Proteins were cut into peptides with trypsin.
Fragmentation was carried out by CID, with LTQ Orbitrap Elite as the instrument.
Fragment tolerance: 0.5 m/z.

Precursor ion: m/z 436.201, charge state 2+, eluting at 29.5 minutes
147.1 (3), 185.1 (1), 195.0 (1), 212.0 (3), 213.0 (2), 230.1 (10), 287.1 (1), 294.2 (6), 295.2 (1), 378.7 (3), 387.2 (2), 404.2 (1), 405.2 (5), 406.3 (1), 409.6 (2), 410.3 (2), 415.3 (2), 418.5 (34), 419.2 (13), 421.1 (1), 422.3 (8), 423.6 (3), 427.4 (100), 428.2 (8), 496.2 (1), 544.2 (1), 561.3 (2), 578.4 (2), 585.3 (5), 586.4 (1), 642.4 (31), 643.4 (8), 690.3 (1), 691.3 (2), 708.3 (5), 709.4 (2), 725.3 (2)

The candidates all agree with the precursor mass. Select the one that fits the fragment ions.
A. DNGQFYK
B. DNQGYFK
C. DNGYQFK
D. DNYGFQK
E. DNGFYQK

Final answer: C, DNGYQFK.

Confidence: 0.99
Marked peaks:
427.4	precursor-H2O++
642.4	y5
230.1	b2
643.4	y5 isotope
422.3	y3
294.2	y2
708.3	b6-NH3
405.2	y3-NH3
585.3	y4
147.1	y1
378.7	y6++
212.0	b2-H2O
709.4	b6-NH3 isotope
406.3	y3-NH3 isotope
586.4	y4 isotope